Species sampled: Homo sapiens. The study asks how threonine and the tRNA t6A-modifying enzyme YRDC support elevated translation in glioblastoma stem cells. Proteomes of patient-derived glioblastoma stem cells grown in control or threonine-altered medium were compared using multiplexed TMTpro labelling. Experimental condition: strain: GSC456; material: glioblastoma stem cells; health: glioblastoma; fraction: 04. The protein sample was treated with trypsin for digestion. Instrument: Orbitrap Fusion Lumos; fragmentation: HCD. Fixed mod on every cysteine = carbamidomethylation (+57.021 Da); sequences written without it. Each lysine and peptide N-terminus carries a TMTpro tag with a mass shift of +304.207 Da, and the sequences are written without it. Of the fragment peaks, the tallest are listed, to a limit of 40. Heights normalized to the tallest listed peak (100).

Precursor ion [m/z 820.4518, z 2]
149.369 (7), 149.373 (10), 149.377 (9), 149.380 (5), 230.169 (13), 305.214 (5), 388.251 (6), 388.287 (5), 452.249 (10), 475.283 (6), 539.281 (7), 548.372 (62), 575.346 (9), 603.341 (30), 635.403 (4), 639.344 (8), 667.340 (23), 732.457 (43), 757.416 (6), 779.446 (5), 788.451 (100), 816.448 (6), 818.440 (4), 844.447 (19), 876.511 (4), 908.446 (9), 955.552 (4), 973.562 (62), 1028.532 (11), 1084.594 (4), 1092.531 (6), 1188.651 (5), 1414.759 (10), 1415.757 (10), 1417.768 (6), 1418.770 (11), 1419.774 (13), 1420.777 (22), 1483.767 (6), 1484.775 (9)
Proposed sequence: M(ox)SQPGSPSPK
Conf.: confident
Other contenders: none found
PTMs: oxidation on M1 | Chemical formula: C58[13C]14H120N14[15N]4O22S | Monoisotopic mass: 1638.8896 Da | Precursor mass error: -0.4 ppm | Matched intensity: 72% | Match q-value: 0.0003 | Protein match: Chromodomain-helicase-DNA-binding protein 4 (CHD4, Q14839) | Residues: 1530-1539 | Organism: Homo sapiens | Precursor neutral mass: 1638.889 Da
Peak labels:
149.369 7 ?
149.373 10 ?
149.377 9 ?
149.380 5 ?
230.169 13 ?
305.214 5 cleaved tag
388.251 6 ?
388.287 5 ?
452.249 10 b1
475.283 6 b2-64
539.281 7 b2
548.372 62 y2
575.346 9 ?
603.341 30 b3-64
635.403 4 y3
639.344 8 a3
667.340 23 b3
732.457 43 y4
757.416 6 b5-64
779.446 5 ?
788.451 100 precursor-64^2+
816.448 6 ?
818.440 4 ?
844.447 19 b6-64
876.511 4 y6
908.446 9 b6
955.552 4 y7-18
973.562 62 y7
1028.532 11 b8-64
1084.594 4 y8-17
1092.531 6 b8
1188.651 5 y9
1414.759 10 ?
1415.757 10 ?
1417.768 6 ?
1418.770 11 ?
1419.774 13 ?
1420.777 22 ?
1483.767 6 ?
1484.775 9 ?